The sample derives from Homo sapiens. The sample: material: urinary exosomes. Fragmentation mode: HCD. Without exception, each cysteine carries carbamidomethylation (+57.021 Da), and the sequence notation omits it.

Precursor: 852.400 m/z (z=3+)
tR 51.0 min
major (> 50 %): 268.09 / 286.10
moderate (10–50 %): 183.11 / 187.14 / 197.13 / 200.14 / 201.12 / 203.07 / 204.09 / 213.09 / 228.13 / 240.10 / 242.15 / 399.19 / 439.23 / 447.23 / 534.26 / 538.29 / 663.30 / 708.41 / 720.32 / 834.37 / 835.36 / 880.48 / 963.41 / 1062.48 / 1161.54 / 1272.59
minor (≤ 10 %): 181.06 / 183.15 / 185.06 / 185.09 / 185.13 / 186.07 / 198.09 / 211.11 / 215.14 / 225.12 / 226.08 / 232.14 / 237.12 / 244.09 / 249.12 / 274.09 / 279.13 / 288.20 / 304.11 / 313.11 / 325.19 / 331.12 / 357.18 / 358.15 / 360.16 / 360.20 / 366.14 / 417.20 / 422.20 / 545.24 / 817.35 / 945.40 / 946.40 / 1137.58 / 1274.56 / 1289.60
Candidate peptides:
1) [Acetyl]-RCPHTRDSTIQVVENGESSQGR (0.99)
Bond coverage: 11 of 21
Annotation: 232.14 = y2; 286.10 = internal DST-H2O; 304.11 = internal DST; 360.20 = y3; 417.20 = b6-NH3(2+); 447.23 = y4; 534.26 = y5; 663.30 = y6; 720.32 = y7; 817.35 = y8-NH3; 834.37 = y8; 945.40 = y9-H2O; 963.41 = y9; 1062.48 = y10; 1161.54 = y11; 1272.59 = y12-NH3; 1289.60 = y12